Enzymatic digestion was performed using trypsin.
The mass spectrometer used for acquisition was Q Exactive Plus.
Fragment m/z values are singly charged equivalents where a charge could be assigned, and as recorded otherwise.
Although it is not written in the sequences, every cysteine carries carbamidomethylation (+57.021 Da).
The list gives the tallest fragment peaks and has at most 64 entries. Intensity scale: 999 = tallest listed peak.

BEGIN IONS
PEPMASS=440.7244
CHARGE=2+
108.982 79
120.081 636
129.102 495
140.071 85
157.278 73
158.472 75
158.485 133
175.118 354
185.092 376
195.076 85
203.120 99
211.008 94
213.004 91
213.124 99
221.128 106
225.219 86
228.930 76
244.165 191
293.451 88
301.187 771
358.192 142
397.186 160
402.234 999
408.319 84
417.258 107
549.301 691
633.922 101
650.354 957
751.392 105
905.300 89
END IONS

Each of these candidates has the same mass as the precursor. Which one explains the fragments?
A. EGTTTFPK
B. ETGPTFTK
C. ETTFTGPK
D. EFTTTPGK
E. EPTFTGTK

C fits best. Per candidate, the matched b and y ions number 2 for A, 2 for B, 6 for C, 3 for D and 1 for E.

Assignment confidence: 0.99
Fragment ions: 402.23 -> y4, 650.35 -> y6, 301.19 -> y3, 549.30 -> y5, 120.08 -> immonium F, 129.10 -> y1-H2O, 244.17 -> y2, 751.39 -> y7